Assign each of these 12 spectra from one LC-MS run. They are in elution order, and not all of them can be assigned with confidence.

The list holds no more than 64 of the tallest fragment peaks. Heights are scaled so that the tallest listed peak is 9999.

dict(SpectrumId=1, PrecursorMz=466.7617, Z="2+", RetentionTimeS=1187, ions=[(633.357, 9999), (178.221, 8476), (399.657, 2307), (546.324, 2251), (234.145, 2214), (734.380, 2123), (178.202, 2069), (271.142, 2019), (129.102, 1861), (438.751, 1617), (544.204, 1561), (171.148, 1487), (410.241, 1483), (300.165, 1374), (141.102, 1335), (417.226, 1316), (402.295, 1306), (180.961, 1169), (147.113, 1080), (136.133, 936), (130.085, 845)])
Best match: GK(+114.04)SGAALSK, probability 0.85; or something unlisted, probability 0.15
Precursor mass error: +0.2 ppm
Cleavages seen: 4 of 8
From protein: Poly [ADP-ribose] polymerase 1 (PARP1, P09874)
Ion assignments:
633.357 y7
546.324 y6
234.145 y2
129.102 y1-18
300.165 b2
147.113 y1
130.085 y1-17

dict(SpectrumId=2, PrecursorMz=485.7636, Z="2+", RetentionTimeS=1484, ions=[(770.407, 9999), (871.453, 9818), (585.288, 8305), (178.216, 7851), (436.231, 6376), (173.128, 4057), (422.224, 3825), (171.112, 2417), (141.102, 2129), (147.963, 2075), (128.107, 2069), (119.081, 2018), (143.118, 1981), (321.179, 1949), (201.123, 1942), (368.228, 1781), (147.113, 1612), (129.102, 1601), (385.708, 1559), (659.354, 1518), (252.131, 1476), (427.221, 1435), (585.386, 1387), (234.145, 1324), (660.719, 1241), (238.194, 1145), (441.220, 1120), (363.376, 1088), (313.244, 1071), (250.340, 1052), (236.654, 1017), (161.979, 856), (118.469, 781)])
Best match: no confident match

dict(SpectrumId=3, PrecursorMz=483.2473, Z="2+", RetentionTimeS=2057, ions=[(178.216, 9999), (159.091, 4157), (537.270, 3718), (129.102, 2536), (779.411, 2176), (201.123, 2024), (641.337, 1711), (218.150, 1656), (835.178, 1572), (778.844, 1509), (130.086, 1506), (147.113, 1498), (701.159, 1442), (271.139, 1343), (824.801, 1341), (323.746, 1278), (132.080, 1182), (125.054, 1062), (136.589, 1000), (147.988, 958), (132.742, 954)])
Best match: WK(+114.04)TMSAK, probability 0.90
Precursor mass error: +0.0 ppm
Cleavages seen: 4 of 6
Ion assignments:
159.091 immonium W
537.270 y5
129.102 y1-18
779.411 y6
201.123 y2-17
218.150 y2
130.086 y1-17
147.113 y1

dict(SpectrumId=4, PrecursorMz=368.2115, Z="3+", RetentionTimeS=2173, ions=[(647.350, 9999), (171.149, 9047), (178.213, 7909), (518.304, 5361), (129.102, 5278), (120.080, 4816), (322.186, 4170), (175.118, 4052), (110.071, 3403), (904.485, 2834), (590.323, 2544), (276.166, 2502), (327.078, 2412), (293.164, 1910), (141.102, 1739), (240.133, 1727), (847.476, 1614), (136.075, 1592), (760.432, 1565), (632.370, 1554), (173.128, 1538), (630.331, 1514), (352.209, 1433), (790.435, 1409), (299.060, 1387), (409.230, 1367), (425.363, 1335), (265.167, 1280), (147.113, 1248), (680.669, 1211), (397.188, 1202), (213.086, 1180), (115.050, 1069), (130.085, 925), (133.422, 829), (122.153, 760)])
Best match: VVGSLEK(+114.04)TR, probability 0.99
Precursor mass error: -1.4 ppm
Cleavages seen: 7 of 8
From protein: Transmembrane protein with metallophosphoesterase domain (TMPPE, Q6ZT21)
Ion assignments:
647.350 y4
171.149 a2
518.304 y3
175.118 y1
904.485 y7
276.166 y2
847.476 y6
760.432 y5
630.331 y4-17

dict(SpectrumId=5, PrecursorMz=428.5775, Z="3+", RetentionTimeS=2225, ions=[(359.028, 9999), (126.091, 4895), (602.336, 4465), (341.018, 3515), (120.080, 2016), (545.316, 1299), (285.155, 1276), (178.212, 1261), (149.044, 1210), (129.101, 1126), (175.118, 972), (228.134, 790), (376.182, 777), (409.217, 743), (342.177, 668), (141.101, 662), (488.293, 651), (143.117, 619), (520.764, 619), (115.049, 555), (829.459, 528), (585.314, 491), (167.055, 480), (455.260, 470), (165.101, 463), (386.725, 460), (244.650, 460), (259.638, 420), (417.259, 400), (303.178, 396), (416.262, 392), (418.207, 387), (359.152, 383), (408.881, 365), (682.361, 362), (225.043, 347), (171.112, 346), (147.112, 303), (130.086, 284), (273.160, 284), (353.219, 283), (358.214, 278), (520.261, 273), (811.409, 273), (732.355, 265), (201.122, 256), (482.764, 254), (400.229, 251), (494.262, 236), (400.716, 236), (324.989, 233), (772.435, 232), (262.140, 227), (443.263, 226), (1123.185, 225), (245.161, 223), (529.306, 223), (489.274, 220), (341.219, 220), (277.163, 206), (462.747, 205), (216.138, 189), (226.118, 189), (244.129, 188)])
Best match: VQIQQAANKGAR, probability 0.60; or something unlisted, probability 0.40
Ion assignments:
545.316 y5
175.118 y1
228.134 b2
303.178 y3
273.160 y5^2
482.764 b9-17^2
341.219 b3
216.138 y4^2

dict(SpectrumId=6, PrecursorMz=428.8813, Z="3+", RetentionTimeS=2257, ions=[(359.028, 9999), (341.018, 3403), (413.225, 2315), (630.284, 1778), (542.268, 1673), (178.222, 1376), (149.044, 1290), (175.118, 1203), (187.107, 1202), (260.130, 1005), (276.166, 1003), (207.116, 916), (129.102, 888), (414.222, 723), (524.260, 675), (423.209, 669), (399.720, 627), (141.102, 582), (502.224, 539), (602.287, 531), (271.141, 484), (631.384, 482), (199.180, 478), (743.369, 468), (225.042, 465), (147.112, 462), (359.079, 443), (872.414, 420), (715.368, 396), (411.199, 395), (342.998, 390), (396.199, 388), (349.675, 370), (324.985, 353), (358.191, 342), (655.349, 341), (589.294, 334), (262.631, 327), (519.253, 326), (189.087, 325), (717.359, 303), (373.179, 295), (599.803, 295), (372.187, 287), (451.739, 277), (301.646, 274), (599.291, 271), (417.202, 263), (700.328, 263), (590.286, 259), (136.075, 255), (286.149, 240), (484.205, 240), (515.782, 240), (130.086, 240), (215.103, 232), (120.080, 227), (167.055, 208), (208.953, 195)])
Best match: unassigned

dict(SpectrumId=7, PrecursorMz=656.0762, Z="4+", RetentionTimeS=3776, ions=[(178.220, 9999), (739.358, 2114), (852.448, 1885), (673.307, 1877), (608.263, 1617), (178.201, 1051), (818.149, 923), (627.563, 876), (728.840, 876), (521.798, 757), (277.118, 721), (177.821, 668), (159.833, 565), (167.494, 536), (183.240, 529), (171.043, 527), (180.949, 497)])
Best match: RYESHPVC(+57.02)ADLQAK(+114.04)ILQC(+57.02)YR, probability 0.90
Precursor mass error: +4.5 ppm
Cleavages seen: 5 of 19
From protein: MICOS complex subunit MIC19 (CHCHD3, Q9NX63)
Ion assignments:
739.358 y5
852.448 y6
673.307 b5
608.263 b10^2
728.840 b12^2

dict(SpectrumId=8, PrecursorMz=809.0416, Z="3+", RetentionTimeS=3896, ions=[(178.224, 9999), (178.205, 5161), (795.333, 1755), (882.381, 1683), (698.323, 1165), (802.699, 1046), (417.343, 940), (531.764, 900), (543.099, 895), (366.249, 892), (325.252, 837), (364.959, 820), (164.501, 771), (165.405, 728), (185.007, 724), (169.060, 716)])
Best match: SDLHEVK(+114.04)QEYSISPTDFC(+57.02)R, probability 0.60; or something unlisted, probability 0.40
Ion assignments:
795.333 y6
882.381 y7

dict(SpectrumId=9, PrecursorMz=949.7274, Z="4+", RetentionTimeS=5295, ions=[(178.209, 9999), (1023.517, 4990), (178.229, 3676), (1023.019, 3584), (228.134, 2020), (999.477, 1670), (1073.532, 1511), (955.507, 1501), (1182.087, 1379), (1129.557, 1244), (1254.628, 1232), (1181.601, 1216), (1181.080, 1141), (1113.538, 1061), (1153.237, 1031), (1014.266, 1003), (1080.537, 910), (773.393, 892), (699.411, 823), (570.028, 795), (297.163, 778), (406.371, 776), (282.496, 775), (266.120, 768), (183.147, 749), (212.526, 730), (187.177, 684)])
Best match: LNLTNTK(+114.04)QNFFSQTPILQALQHVQASC(+57.02)DEAHK, probability 0.60; or something unlisted, probability 0.40
Ion assignments:
1023.517 y18^2 13C
1023.019 y18^2
228.134 b2
1073.532 y19^2
1254.628 y22^2
1181.080 y21^2

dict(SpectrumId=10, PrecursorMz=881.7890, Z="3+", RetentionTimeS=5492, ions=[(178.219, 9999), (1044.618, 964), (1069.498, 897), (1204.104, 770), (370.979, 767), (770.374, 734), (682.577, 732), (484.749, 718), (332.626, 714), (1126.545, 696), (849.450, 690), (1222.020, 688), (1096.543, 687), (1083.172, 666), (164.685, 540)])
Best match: SASYK(+114.04)VVPVSLSELYLLQC(+57.02)NMK, probability 0.55; or something unlisted, probability 0.45
Ion assignments:
1069.498 y8
849.450 b7

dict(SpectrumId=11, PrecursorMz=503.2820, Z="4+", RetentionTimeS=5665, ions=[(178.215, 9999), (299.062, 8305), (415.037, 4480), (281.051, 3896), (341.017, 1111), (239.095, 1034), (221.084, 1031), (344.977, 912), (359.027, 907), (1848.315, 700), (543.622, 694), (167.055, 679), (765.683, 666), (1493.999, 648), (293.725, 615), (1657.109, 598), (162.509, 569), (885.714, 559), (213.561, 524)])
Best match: unknown

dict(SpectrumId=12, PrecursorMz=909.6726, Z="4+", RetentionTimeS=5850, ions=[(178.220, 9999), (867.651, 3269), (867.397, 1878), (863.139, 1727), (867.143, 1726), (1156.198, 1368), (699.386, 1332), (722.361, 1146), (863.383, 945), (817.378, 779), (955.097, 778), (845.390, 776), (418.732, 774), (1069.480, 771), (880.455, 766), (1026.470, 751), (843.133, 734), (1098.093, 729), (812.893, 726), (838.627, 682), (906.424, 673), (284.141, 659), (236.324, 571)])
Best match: no reliable match

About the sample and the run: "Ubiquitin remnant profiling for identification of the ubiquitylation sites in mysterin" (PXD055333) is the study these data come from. Sample: Homo sapiens. Conditions of this sample: strain: HEK293T; material: cells; genotype: mysterin RING finger mutant (H4014N) overexpression; extract: K-ε-GG ubiquitin remnant peptide enrichment. Enzyme used for proteolysis: trypsin. The mass spectrometer used was Orbitrap Fusion Lumos, with HCD as the fragmentation method.